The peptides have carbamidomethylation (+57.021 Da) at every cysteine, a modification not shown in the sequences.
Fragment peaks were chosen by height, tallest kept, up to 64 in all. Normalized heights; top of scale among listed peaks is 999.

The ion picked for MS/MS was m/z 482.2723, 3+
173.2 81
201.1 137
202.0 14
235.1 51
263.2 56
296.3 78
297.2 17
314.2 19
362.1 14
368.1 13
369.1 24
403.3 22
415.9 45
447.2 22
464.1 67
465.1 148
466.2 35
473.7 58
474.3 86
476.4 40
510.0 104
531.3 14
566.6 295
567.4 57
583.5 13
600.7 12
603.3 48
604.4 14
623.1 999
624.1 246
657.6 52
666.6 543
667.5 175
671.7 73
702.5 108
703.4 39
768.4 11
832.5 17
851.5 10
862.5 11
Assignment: ISLLRPSFQNNR (almost certain)
Monoisotopic mass: 1443.7946 Da
Bond coverage: 5 of 11
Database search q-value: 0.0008
From protein: SWI/SNF global transcription activator complex subunit SWP82 (SWP82, P43554)
Organism: Saccharomyces cerevisiae
Observed mass: 1443.795 Da
Peaks accounted for:
- 173.2: a2
- 201.1: b2
- 296.3: b3-H2O
- 403.3: y3
- 415.9: y10 3+
- 476.4: precursor-H2O 3+
- 510.0: y8 2+
- 566.6: y9 2+
- 623.1: y10 2+
- 666.6: y11 2+

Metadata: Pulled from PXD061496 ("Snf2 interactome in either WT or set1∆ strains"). The biological source of the sample is Saccharomyces cerevisiae. Experimental condition: material: Snf2-GFP affinity purification; extract: GFP nanobody pull-down, in-gel trypsin digest. For digestion, trypsin was used. Acquisition instrument: Orbitrap Fusion. The fragment scans are low resolution (about ±0.5 m/z).